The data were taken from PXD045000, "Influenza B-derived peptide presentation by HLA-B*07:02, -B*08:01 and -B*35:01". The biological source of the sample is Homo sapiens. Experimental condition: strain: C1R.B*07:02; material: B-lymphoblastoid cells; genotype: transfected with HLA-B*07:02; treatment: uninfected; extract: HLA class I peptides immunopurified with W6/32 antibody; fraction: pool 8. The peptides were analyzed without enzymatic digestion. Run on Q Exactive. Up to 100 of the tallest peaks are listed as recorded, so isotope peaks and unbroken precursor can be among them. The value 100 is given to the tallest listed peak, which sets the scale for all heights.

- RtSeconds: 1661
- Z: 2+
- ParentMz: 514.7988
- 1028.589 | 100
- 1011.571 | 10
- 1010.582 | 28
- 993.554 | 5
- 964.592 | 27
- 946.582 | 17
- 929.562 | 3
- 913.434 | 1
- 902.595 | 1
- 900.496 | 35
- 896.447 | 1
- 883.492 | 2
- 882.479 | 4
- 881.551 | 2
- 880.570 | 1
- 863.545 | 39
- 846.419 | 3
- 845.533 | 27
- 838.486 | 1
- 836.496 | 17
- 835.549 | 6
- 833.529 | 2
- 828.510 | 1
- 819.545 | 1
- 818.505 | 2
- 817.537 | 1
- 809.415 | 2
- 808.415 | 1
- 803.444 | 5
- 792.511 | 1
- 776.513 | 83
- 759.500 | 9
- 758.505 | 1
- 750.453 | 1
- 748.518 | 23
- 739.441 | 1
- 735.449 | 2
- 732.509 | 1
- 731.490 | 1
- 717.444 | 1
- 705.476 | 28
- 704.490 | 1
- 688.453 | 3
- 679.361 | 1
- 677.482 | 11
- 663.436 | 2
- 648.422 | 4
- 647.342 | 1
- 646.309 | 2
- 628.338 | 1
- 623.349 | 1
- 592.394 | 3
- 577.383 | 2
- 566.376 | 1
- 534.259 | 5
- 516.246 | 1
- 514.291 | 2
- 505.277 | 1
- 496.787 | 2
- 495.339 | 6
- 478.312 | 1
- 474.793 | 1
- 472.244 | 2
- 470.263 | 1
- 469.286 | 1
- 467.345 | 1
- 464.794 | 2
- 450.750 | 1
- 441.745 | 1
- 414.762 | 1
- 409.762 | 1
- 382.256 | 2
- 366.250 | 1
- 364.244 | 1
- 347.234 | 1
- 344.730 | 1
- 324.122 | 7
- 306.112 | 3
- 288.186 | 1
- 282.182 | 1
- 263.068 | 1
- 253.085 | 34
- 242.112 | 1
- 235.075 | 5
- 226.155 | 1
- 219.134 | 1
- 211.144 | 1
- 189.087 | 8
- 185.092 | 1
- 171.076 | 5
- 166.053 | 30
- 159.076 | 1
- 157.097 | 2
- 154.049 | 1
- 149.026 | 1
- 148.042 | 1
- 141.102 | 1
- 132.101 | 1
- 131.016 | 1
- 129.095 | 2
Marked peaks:
y(1)+: 166.053
y(2)+: 253.085
y(3)+: 324.122
y(5)+: 534.259
y(6)+: 647.342
y(7)+: 803.444
y(8)+: 900.496
y(8)++: 450.750
b(2)+: 226.155
b(3)+: 382.256
b(4)+: 495.339
b(5)+: 592.394
b(6)+: 705.476
b(7)+: 776.513
b(8)+: 863.545
y(1)-H2O+: 148.042
y(2)-CH4SO+: 189.087
y(2)-H2O+: 235.075
y(3)-H2O+: 306.112
y(5)-CH4SO+: 470.263
y(7)-CH4SO+: 739.441
y(8)-CH4SO+: 836.496
y(8)-H2O+: 882.479
y(8)-H2O++: 441.745
b(3)-H2O+: 364.244
b(4)-NH3+: 478.312
b(5)-NH3++: 288.186
b(6)-NH3+: 688.453
b(6)-NH3++: 344.730
b(7)-H2O+: 758.505
b(8)-H2O+: 845.533
a(4)+: 467.345
a(6)+: 677.482
a(7)+: 748.518
a(8)+: 835.549
p+: 1028.589
AS internal: 159.076
LP internal: 211.144
PLA internal: 282.182
PRLPL internal: 577.383
PRLPLA internal: 648.422
Rank 1: KPRLPLASM(+15.99)
Reliability: very strong, 99%
Mass error: -1.7 ppm; Intensity explained: 76%; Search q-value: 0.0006; Source protein: Claspin (CLSPN, Q9HAW4)